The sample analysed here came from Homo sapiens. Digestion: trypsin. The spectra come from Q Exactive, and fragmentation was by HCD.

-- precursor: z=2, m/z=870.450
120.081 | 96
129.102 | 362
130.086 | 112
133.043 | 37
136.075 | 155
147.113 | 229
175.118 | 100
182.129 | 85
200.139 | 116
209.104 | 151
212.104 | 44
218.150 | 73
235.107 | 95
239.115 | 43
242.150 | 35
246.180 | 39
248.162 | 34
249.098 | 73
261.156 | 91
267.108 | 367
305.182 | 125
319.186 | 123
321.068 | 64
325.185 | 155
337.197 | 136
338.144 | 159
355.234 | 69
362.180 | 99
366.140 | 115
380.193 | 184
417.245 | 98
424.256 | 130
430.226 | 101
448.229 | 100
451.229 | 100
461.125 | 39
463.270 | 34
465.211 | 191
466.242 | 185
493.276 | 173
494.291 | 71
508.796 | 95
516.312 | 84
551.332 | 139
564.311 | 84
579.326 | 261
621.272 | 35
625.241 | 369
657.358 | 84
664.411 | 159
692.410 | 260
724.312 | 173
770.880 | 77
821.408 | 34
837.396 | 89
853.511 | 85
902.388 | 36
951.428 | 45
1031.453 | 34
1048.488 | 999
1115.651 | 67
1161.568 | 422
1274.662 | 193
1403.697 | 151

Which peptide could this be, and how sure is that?
KAHEILPNLVC(+57.02)C(+57.02)SAK
Estimated confidence: very strong

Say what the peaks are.
| m/z | ion |
|---|---|
| 147.113 | y1 |
| 218.150 | y2 |
| 305.182 | y3 |
| 465.211 | y4 |
| 625.241 | y5 |
| 724.312 | y6 |
| 837.396 | y7 |
| 951.428 | y8 |
| 1048.488 | y9 |
| 1161.568 | y10 |
| 1274.662 | y11 |
| 1403.697 | y12 |
| 770.880 | y13(2+) |
| 200.139 | b2 |
| 337.197 | b3 |
| 466.242 | b4 |
| 579.326 | b5 |
| 692.410 | b6 |
| 508.796 | b9(2+) |
| 1115.651 | b10 |
| 129.102 | y1-18 |
| 130.086 | y1-17 |
| 1031.453 | y9-17 |
| 182.129 | b2-18 |
| 319.186 | b3-18 |
| 448.229 | b4-18 |
| 551.332 | a5 |
| 664.411 | a6 |
| 209.104 | internal-AH |
| 212.104 | internal-PN |
| 239.115 | internal-HE-28 |
| 249.098 | internal-HE-18 |
| 267.108 | internal-HE |
| 321.068 | internal-C(+57.02)C(+57.02) |
| 325.185 | internal-LPN |
| 338.144 | internal-AHE |
| 362.180 | internal-HEI-18 |
| 380.193 | internal-HEI |
| 424.256 | internal-PNLV |
| 451.229 | internal-AHEI |
| 493.276 | internal-HEIL |
| 133.043 | Imm-C(cam) |